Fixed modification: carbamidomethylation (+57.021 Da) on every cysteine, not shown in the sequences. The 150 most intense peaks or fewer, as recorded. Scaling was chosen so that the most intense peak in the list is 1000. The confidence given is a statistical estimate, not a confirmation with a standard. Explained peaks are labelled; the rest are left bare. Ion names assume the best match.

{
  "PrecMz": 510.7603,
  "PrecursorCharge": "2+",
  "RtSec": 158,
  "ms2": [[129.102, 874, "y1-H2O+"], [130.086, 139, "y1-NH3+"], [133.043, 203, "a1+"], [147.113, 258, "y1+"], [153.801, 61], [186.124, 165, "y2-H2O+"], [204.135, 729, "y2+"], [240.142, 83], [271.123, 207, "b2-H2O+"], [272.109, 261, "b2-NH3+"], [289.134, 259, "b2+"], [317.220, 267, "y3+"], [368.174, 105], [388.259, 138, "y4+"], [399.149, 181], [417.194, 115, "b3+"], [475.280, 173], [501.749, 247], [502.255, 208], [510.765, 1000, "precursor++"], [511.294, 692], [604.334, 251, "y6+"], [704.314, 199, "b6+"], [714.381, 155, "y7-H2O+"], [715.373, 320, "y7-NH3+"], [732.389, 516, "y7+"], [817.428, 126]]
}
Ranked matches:
#1 CKQESALGK (confidence 0.99)
Modified residues: only the fixed ones
Calculated mass: 1019.5070 Da
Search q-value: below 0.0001
Protein: A-kinase anchor protein 1, mitochondrial (Akap1, O08715)
Protein positions: 160-168
Organism: Mus musculus
Measured neutral mass: 1019.506 Da
Residues whose order the peaks leave open: C1-K2, E4-S5

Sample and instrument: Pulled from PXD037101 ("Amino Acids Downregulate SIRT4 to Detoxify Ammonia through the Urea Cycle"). Derived from Mus musculus. The protein sample was treated with trypsin for digestion. Spectra were acquired by HCD fragmentation; the instrument was Orbitrap Fusion Lumos.